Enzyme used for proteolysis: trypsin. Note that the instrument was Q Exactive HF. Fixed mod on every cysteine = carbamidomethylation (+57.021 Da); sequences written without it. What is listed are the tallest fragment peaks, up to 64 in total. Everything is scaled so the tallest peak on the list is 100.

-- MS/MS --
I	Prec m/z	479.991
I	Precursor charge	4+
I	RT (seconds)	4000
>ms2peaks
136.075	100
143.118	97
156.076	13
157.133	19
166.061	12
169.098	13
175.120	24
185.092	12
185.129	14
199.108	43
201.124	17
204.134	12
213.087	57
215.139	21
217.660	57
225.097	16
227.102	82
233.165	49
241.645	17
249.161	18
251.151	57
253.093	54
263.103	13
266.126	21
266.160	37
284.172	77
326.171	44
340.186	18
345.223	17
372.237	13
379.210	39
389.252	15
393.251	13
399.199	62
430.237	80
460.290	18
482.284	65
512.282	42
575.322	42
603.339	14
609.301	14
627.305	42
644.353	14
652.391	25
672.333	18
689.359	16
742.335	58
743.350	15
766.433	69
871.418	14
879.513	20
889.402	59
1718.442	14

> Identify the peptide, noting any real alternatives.
KFLADNPEIFDDIDHK (confidence 0.99)

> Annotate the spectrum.
266.160 y2-H2O; 284.172 y2; 340.186 int(PEI); 389.252 b3; 399.199 y3; 460.290 b4; 512.282 y4; 575.322 b5; 609.301 y5-H2O; 627.305 y5; 672.333 b6-NH3; 689.359 b6; 742.335 y6; 889.402 y7
Likely also present: GLIHQPNTSKLPDLINGIHAVR [z=5] - 175.120 y1; 345.223 y3; 482.284 y4; 652.391 y6; 766.433 y7; 879.513 y8